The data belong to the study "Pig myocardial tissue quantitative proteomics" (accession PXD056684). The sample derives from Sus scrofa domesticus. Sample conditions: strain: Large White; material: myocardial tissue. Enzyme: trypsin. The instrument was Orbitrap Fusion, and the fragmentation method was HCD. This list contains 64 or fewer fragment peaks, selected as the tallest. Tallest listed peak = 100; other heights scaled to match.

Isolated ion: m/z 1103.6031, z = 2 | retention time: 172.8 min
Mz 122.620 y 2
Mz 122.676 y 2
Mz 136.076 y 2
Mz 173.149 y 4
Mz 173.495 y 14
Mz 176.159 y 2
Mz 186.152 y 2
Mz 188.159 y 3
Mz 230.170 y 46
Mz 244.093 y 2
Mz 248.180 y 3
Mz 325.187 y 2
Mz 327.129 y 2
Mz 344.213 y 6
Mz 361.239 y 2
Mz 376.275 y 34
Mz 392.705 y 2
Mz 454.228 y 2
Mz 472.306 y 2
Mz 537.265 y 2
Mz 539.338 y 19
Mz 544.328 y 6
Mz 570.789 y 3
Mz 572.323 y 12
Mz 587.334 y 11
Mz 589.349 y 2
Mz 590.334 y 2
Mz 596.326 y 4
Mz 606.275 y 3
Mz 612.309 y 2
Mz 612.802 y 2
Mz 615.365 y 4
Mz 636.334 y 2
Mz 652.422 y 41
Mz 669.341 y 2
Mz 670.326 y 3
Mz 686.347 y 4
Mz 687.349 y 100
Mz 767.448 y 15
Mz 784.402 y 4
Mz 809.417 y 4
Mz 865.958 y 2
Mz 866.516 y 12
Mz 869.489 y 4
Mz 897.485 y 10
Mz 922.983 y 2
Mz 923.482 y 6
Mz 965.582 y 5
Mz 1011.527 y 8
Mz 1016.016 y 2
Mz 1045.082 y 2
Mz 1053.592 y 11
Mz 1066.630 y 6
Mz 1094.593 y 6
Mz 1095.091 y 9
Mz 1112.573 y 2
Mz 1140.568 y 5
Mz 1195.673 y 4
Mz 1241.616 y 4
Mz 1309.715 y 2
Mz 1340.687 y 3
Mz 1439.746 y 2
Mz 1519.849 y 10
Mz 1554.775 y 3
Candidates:
- (+229.16)-NK(+100.02)DPLNETVVDLYK(+229.16)	probable, 90%
Calculated monoisotopic mass: 2205.1935 Da; Precursor error: -0.8 ppm; Backbone bonds with an ion: 13 of 13; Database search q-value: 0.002; Order taken from the database: none
Ion assignments: y1 (376.28) | y2 (539.34) | y3 (652.42) | y4 (767.45) | y5 (866.52) | y6 (965.58) | y7 (1066.63) | y8 (1195.67) | y9 (1309.72) | y11 (1519.85) | b1 (344.21) | b2 (572.32) | b3 (687.35) | b4 (784.40) | b5 (897.49) | b6 (1011.53) | b7 (1140.57) | b7(2+) (570.79) | b8 (1241.62) | b9 (1340.69) | b10 (1439.75) | b11 (1554.78) | y13-NH3(2+) (923.48) | b3-H2O (669.34) | b3-NH3 (670.33) | b8-H2O(2+) (612.31) | b8-NH3(2+) (612.80) | a2 (544.33) | a5 (869.49) | a7 (1112.57) | parent-H2O(2+) (1094.59) | parent-NH3(2+) (1095.09) | int. NE (244.09) | int. PLN (325.19) | int. PLNE (454.23) | imm(Y) (136.08) | tag ion (230.17)